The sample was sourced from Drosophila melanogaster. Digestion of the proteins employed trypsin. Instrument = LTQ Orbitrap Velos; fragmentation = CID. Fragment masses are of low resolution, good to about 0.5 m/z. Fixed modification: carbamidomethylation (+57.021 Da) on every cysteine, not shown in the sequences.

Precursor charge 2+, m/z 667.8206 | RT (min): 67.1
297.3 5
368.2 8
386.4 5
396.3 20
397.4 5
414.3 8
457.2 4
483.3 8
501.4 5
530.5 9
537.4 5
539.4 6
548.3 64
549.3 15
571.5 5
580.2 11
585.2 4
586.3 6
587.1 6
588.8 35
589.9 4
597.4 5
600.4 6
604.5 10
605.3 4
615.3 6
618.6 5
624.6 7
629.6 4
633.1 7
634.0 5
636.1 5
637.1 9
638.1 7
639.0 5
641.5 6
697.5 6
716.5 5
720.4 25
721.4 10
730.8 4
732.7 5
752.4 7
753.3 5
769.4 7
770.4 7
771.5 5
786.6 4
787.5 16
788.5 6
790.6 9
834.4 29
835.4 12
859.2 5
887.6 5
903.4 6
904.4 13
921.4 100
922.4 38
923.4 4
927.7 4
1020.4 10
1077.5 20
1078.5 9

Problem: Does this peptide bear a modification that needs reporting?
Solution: No, none to report.

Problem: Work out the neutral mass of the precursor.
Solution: Mass (neutral) 1333.627 Da, computed as (m/z − 1.00728) × 2.

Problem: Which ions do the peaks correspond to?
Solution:
y(4) 548.3
y(6) 720.4
y(7) 834.4
y(8) 921.4
y(9) 1020.4
y(10) 1077.5
y(11)++ 588.8
b(5) 414.3
b(6) 501.4
b(7) 615.3
b(9) 787.5
y(8)-H2O 903.4
y(8)-NH3 904.4
b(4)-H2O 297.3
b(5)-H2O 396.3
b(6)-H2O 483.3
b(7)-H2O 597.4
b(9)-H2O 769.4
b(9)-NH3 770.4
b(5)-H2O isotope 397.4
y(4) isotope 549.3
y(6) isotope 721.4
b(9)-NH3 isotope 771.5
b(9) isotope 788.5
y(7) isotope 835.4
y(8) isotope 922.4
y(10) isotope 1078.5

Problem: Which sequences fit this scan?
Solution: GTVGVSNGDPFER
Probability correct: 99%